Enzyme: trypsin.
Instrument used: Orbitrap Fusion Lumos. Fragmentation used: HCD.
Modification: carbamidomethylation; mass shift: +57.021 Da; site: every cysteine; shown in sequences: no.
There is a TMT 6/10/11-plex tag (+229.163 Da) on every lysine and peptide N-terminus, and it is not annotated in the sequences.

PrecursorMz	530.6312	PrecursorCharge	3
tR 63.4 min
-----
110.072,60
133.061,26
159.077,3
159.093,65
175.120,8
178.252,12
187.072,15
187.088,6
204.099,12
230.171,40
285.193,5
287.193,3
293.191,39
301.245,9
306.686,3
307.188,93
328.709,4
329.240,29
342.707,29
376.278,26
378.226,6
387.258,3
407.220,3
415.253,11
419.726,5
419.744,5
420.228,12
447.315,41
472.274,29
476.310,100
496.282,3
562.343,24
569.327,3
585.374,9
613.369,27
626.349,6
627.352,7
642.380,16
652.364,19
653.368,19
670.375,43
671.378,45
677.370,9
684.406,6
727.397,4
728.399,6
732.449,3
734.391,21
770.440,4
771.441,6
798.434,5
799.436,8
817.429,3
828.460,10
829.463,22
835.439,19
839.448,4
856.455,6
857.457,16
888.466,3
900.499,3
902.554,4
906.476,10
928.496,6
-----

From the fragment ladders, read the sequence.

Precursor m/z 530.6312 at 3+ works out to 1588.872 Da neutral mass.

y ladder (C-terminus first), start = water + proton (19.018):
y1 376.278: +357.260 = K(+229.16)
y2 447.315: +71.037 = A
y3 562.343: +115.028 = D
y4 677.370: +115.027 = D
y5 734.391: +57.021 = G
y6 835.439: +101.048 = T
y7 906.476: +71.037 = A
Going from the last y ion to the whole peptide (MH+): 683.40 = a gap that this step does not resolve

Take a proton (1.007) as the start and read the b series from the N-terminus:
b1 329.240: +328.233 = V with the terminal +229.16
b2 476.310: +147.070 = F
b3 613.369: +137.059 = H
b4 684.406: +71.037 = A

matched_peptide = VFHAATGDDAK; calculated_mass = 1588.862 Da.

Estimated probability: 99%
Fragment ions: 110.072 -> Imm-H | 159.077 -> internal TG | 187.072 -> internal DA | 230.171 -> whole tag | 301.245 -> a1 | 307.188 -> b3++ | 329.240 -> b1 | 342.707 -> b4++ | 376.278 -> y1 | 378.226 -> b5++ | 419.744 -> b6-H2O++ | 447.315 -> y2 | 476.310 -> b2 | 562.343 -> y3 | 585.374 -> a3 | 613.369 -> b3 | 677.370 -> y4 | 684.406 -> b4 | 734.391 -> y5 | 817.429 -> y6-H2O | 835.439 -> y6 | 888.466 -> y7-H2O | 906.476 -> y7